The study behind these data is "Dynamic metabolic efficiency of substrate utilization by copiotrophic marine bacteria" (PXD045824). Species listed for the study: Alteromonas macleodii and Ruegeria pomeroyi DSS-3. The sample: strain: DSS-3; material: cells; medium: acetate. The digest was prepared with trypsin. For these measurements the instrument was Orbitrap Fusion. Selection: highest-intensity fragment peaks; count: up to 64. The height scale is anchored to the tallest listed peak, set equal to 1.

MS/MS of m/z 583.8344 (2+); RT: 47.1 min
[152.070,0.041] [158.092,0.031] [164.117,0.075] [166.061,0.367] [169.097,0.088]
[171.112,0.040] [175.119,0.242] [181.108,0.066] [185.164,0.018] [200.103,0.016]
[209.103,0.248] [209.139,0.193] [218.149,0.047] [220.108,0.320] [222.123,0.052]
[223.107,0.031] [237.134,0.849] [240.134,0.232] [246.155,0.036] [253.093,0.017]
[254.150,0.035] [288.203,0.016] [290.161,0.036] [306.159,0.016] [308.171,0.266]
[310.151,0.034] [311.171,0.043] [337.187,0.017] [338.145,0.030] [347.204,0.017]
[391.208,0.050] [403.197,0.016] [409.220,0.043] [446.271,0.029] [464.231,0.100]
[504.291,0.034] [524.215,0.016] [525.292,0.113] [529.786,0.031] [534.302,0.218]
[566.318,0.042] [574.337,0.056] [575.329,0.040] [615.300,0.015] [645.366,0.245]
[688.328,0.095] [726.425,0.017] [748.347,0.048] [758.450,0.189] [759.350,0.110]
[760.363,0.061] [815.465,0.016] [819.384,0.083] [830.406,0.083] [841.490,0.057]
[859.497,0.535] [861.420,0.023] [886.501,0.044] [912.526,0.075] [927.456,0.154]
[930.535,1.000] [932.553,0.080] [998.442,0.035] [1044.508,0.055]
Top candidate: VHATIAQVTAR
Estimated probability: 99%
Modifications: none; Elemental formula: C50H87N17O15; Calculated monoisotopic mass: 1165.6568 Da; Protein's organism: Ruegeria pomeroyi; Residues the ladder does not order: A6-Q7
Explained peaks: y1-NH3 (158.092), y1 (175.119), int HA-CO (181.108), int AQ (200.103), int HA (209.103), a2 (209.139), b2 (237.134), y2 (246.155), b3-H2O (290.161), b3 (308.171), int HAT (310.151), y3 (347.204), b4-H2O (391.208), b4 (409.220), y4 (446.271), b5-H2O (504.291), y10-H2O²⁺ (525.292), y10²⁺ (534.302), y6 (645.366), y7 (758.450), y8-H2O (841.490), y8 (859.497), y9-H2O (912.526), y9 (930.535)